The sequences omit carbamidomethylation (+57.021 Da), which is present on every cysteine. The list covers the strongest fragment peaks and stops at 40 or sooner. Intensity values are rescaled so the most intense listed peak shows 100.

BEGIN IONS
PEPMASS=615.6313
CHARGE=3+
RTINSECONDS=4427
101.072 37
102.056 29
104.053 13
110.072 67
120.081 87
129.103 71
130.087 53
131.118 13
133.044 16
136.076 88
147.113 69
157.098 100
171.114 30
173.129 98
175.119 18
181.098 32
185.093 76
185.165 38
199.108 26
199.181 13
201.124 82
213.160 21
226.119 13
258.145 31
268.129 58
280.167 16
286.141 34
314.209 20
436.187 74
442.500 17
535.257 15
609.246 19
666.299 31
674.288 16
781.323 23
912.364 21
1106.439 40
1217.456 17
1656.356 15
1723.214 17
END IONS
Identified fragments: 147.11 -> y1 +K; 436.19 -> y3 +CE; 535.26 -> y4 +V; 268.13 -> y4++; 666.30 -> y5 +M; 781.32 -> y6 +D; 912.36 -> y7 +M; 1106.44 -> y9 +GH; 674.29 -> y11++ +LQ; 185.09 -> b2 +SP; 286.14 -> b3 +T; 129.10 -> y1-H2O; 130.09 -> y1-NH3; 609.25 -> y10-NH3++; 157.10 -> a2; 258.15 -> a3; 171.11 -> int PT-CO; 173.13 -> int TV-CO; 181.10 -> int PT-H2O; 185.17 -> int VI-CO; 199.11 -> int PT; 201.12 -> int TV; 213.16 -> int VI; 314.21 -> int TVI; 101.07 -> imm(Q); 102.06 -> imm(E); 104.05 -> imm(M); 110.07 -> imm(H); 133.04 -> imm(C(cam))
Best match: SPTVILQGHMDMVCEK
Match confidence: 99%
Competing matches: none
Modifications: only the fixed ones
Elemental formula: C77H129N21O25S3
Matched intensity: 80%
Measured neutral mass: 1843.872 Da

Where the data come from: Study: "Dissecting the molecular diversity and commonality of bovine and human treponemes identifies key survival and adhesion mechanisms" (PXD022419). Sample details: organism: Treponema sp. T19; material: cell pellet. The protease used was trypsin. The measurements were made on Q Exactive.